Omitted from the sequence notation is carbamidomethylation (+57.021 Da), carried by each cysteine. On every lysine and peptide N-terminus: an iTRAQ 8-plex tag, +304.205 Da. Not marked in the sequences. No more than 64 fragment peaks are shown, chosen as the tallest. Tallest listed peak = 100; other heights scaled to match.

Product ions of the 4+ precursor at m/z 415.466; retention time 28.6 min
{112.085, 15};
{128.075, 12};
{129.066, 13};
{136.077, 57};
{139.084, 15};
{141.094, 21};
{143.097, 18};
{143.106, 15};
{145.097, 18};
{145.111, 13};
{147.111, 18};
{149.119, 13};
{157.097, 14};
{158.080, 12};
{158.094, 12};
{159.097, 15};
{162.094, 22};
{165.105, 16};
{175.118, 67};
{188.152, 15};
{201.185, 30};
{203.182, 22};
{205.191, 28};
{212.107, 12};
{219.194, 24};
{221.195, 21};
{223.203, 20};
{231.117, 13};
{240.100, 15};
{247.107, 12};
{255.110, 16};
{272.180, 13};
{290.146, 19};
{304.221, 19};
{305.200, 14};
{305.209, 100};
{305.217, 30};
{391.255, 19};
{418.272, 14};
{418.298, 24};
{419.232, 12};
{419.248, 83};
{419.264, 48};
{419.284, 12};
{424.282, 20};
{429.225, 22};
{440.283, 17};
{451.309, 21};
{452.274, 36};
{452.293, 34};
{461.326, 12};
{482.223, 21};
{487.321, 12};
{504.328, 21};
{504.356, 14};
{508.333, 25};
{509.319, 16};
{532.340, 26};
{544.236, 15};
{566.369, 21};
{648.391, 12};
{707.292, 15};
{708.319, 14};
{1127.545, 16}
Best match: NLFQQYDRDR
Probability: 90%
Chemical formula: C65[13C]7H111N22[15N]O22 | Cleavages seen: 3 of 9 | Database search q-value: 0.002 | From protein: Peflin (LGALS3, A0ABI8A6P9) | Protein positions: 188-197 | Residues whose order the peaks leave open: N1-L2, F3-R8
Fragment assignments: 136.077 [immonium Y]; 158.094 [y1-NH3]; 175.118 [y1]; 290.146 [y2]; 391.255 [a1]; 429.225 [y3-NH3]; 482.223 [y7-NH3++]; 532.340 [b2]

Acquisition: Source organism: Felis catus. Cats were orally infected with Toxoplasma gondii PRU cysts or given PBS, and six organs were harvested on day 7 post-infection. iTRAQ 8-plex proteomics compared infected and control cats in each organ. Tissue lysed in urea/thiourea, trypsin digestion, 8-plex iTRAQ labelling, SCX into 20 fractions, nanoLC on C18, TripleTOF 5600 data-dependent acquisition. Sample details: time: 7 days post-infection. Proteins were cut into peptides with trypsin. What were the spectra measured on? TripleTOF 5600.